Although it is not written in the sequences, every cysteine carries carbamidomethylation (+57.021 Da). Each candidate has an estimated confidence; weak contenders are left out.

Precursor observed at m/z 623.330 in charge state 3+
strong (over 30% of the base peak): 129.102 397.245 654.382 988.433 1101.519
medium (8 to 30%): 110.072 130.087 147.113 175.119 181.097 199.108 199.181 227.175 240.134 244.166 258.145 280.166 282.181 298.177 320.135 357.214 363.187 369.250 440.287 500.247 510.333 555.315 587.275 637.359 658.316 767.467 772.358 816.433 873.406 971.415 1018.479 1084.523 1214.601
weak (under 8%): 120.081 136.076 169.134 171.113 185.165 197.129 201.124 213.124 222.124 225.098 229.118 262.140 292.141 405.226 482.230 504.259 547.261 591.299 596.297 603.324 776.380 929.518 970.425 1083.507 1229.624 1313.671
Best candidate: KEPTVVIIDTNASHSEK
Certainty: 99%
Mods: none | Calculated mass: 1866.9687 Da | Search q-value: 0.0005 | Residues whose order the peaks leave open: K1-E2, P3-V5, S15-E16
Peaks accounted for: {"110.072": "imm H", "129.102": "y1-H2O", "130.087": "y1-NH3", "147.113": "y1", "171.113": "internal PT-CO", "181.097": "internal PT-H2O", "199.108": "internal PT", "199.181": "internal II-CO", "201.124": "internal TV", "225.098": "internal SH", "227.175": "internal II", "229.118": "internal ID", "240.134": "b2-H2O", "258.145": "b2", "280.166": "internal PTV-H2O", "298.177": "internal PTV", "363.187": "y3", "397.245": "internal PTVV", "500.247": "y4", "510.333": "internal PTVVI", "555.315": "b5", "587.275": "y5", "637.359": "b6-NH3", "654.382": "b6", "658.316": "y6", "767.467": "b7", "772.358": "y7", "873.406": "y8", "970.425": "y9-H2O", "971.415": "y9-NH3", "988.433": "y9", "1083.507": "y10-H2O", "1101.519": "y10", "1214.601": "y11", "1313.671": "y12"}

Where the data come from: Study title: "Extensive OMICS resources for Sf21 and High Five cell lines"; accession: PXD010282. Organisms in this study: Spodoptera frugiperda and Trichoplusia ni. Recorded for this sample: strain: Sf21; material: cells; extract: tryptic peptides, high pH reversed-phase prefractionated; method: MaxQuant Andromeda peak list, HCD FTMS. Digestion of the proteins employed trypsin. Where isotope peaks gave a fragment's charge, it was converted to its singly charged m/z.